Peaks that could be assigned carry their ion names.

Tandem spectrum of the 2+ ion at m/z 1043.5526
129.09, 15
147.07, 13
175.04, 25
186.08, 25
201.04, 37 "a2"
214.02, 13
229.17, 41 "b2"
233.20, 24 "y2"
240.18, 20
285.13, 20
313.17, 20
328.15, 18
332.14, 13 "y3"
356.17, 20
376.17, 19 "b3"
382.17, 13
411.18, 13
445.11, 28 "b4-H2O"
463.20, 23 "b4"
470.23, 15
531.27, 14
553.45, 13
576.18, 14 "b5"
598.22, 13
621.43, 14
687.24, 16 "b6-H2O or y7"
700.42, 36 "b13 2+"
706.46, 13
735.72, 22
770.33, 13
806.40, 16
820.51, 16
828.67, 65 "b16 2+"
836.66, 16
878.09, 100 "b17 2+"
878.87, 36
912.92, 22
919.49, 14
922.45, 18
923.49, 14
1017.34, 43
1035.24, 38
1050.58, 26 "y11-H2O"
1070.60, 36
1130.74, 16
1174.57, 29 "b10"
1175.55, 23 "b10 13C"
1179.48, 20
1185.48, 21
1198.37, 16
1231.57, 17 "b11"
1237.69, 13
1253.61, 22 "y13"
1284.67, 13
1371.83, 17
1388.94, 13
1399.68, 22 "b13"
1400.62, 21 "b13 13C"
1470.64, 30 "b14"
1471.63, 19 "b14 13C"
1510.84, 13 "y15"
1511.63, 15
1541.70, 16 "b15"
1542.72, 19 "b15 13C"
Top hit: VEFSIEQGQRGPAAANVVTL
P(correct): 0.99
Elemental formula: C91H148N26O30
Calculated monoisotopic mass: 2085.0855 Da
Precursor error: +2.5 ppm
Intensity explained: 48%
Observed mass: 2085.091 Da

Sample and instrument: Peptides were produced with trypsin as the protease. Which instrument and fragmentation? Orbitrap Fusion and HCD. Fragment m/z values are accurate only to about 0.5.